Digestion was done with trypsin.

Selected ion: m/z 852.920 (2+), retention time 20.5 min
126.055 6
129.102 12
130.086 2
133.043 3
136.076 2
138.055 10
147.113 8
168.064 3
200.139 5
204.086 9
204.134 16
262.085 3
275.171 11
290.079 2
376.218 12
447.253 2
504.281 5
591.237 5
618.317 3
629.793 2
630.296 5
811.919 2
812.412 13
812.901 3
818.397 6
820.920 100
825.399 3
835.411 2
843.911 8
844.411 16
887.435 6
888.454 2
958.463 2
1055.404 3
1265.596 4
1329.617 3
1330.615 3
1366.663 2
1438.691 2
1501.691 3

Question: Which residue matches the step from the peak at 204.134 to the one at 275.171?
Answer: The gap equals 71.037 and corresponds to alanine (A), which has a residue mass of 71.037.

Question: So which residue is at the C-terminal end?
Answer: That is lysine (K).

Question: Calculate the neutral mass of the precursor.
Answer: The neutral mass is 1703.825 Da, from (m/z − 1.00728) × 2.

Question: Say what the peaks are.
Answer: 820.920 = precursor-CH4SO^2+ | 204.134 = y2 | 844.411 = precursor-NH3^2+ | 129.102 = y1-H2O | 376.218 = y4 | 275.171 = y3 | 147.113 = y1 | 843.911 = precursor-H2O^2+ | 887.435 = b7 | 818.397 = y9 | 200.139 = a2 | 504.281 = y6 | 1330.615 = b12 iso1 | 618.317 = y7 | 1501.691 = b14 | 1329.617 = b12 | 130.086 = y1-NH3 | 447.253 = y5 | 629.793 = b11^2+ | 1366.663 = b13-CH4SO | 958.463 = b8

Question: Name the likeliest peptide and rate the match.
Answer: NLQM(ox)RVEAENGATAGK 99%

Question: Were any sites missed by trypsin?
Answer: Number missed: 1, directly after R5.

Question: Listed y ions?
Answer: y1, y2, y3, y4, y5, y6, y7 and y9.

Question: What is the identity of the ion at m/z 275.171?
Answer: Identity of m/z 275.171: y3 - the last 3 residues (AGK), charge 1+.